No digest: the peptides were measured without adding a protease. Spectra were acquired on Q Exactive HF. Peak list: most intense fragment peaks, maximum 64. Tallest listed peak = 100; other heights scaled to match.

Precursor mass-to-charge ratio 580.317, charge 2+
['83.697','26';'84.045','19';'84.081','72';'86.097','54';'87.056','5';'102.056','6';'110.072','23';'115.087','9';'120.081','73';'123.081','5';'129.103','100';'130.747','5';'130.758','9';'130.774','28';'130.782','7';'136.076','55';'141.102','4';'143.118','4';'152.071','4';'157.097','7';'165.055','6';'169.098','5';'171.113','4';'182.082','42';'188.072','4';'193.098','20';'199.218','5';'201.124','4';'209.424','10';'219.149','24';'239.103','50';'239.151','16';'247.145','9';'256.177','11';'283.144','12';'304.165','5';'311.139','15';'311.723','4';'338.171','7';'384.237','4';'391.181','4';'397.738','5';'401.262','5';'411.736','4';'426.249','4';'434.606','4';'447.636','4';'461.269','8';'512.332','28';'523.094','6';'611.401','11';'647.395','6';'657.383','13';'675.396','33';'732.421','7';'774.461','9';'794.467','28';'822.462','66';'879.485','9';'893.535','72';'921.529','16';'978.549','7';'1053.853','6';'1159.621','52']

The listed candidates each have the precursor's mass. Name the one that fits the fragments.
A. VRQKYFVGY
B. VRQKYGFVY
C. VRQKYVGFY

(A)

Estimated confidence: almost certain
Marked peaks:
imm Q-NH3: 84.045
imm K-NH3: 84.081
imm F: 120.081
imm Y: 136.076
y_1: 182.082
y_2: 239.103
b_2-NH3: 239.151
b_2: 256.177
FVG internal: 304.165
y_3: 338.171
b_3: 384.237
b_6(2+): 411.736
b_7(2+): 461.269
b_4: 512.332
a_5: 647.395
b_5-H2O: 657.383
b_5: 675.396
a_6: 794.467
b_6: 822.462
a_7: 893.535
b_7: 921.529
b_8: 978.549
prec: 1159.621